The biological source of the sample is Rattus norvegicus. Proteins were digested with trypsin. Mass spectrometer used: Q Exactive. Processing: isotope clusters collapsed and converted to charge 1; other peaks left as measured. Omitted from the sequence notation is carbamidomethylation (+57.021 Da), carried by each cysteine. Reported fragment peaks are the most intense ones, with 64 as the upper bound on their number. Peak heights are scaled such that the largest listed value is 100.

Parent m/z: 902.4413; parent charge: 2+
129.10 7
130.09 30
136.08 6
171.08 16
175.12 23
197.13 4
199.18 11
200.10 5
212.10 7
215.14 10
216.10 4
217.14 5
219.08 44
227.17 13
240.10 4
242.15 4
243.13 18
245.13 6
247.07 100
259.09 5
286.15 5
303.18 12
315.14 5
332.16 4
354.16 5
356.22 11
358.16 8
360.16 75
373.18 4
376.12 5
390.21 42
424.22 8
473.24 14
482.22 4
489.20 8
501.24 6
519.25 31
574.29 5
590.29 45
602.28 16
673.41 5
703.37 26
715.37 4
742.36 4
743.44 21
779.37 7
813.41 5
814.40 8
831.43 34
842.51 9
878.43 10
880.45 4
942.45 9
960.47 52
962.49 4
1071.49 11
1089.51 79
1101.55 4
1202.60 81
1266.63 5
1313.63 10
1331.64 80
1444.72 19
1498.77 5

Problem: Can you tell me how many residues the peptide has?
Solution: Length: 15 residues.

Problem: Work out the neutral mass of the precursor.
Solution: By the relation M = (m/z − 1.00728) × 2, M is 1802.868 Da.

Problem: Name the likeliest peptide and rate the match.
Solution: DMLLELEEQLAESQR
Probability correct: 0.99
Close rivals: -

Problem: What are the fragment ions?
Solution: 175.12 [y1], 199.18 [int LL-28], 215.14 [int LE-28], 216.10 [int SQ], 217.14 [int ML-28], 219.08 [a2], 227.17 [int LL], 242.15 [int QL], 243.13 [int LE], 245.13 [int ML], 247.07 [b2], 259.09 [int EE], 286.15 [y2-17], 303.18 [y2], 332.16 [a3], 356.22 [int LLE], 360.16 [b3], 373.18 [y3-17], 390.21 [y3], 473.24 [b4], 501.24 [y4-18], 519.25 [y4], 574.29 [a5], 590.29 [y5], 602.28 [b5], 703.37 [y6], 715.37 [b6], 813.41 [y7-18], 814.40 [y7-17], 831.43 [y7], 942.45 [y8-18], 960.47 [y8], 1071.49 [y9-18], 1089.51 [y9], 1202.60 [y10], 1313.63 [y11-18], 1331.64 [y11], 1444.72 [y12]